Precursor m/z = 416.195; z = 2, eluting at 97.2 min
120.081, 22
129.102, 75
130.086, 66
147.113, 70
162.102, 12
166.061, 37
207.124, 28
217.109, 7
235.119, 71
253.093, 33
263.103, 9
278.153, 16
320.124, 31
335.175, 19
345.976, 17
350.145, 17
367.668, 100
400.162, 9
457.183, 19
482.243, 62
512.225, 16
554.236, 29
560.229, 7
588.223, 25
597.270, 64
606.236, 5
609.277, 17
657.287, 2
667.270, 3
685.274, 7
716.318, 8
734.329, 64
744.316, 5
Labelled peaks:
- y1 +K, 147.113
- y2 +M, 278.153
- y3 +G, 335.175
- y4 +F, 482.243
- y5 +D, 597.270
- y6 +H, 734.329
- y6++, 367.668
- b2 +PH, 235.119
- b3 +D, 350.145
- b5 +FG, 554.236
- b6 +M, 685.274
- y1-H2O, 129.102
- y1-NH3, 130.086
- y6-H2O, 716.318
- b2-H2O, 217.109
- b6-H2O, 667.270
- a2, 207.124
- internal HD, 253.093
- internal DF, 263.103
- internal DFG, 320.124
- internal HDF, 400.162
- internal HDFG, 457.183
- Imm-F, 120.081
Candidates, best first:
1. PHDFGMK	99%
Mods: none; Chemical formula: C37H54N10O10S; Theoretical neutral mass: 830.3745 Da; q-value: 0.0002; From protein: Poly [ADP-ribose] polymerase 1 (PARP1, P09874); Taxon: Homo sapiens; Precursor neutral mass: 830.375 Da; Cleavage: one end was not made by the enzyme; Residues the ladder does not order: none

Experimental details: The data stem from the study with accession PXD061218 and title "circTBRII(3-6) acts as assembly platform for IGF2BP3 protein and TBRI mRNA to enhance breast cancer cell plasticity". This sample is of Homo sapiens origin. Digestion was done with trypsin. Acquisition details: instrument Orbitrap Exploris 480, fragmentation HCD.